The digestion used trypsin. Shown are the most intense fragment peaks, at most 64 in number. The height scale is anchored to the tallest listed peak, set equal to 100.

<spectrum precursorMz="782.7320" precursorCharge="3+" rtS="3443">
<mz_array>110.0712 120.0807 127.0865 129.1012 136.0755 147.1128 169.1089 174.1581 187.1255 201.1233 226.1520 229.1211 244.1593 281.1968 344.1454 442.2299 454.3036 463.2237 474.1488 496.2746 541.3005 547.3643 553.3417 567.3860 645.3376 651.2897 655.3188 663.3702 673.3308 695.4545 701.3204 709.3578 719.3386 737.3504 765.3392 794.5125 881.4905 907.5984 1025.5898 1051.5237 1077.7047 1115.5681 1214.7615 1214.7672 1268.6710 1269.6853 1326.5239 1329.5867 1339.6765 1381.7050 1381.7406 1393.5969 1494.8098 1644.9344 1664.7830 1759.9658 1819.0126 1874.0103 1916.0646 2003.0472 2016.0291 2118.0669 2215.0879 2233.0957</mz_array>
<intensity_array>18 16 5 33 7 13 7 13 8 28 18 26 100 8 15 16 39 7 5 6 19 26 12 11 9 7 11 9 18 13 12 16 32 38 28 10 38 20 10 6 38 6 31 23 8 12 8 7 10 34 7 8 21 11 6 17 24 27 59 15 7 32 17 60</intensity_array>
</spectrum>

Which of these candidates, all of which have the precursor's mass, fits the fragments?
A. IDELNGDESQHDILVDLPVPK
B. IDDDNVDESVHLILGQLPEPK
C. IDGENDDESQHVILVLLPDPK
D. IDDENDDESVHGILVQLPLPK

Option D: IDDENDDESVHGILVQLPLPK.

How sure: firm, 99%
Fragment assignments: 110.07 is imm H | 129.10 is y(1)-H2O | 147.11 is y(1) | 201.12 is a(2) | 229.12 is b(2) | 344.15 is b(3) | 454.30 is y(4) | 474.15 is DDEN internal | 567.39 is y(5) | 695.45 is y(6) | 794.51 is y(7) | 907.60 is y(8) | 1077.70 is y(10) | 1214.76 is y(11) | 1326.52 is b(12) | 1644.93 is y(15) | 1759.97 is y(16) | 1874.01 is y(17) | 2003.05 is y(18) | 2118.07 is y(19) | 2215.09 is y(20)-H2O | 2233.10 is y(20)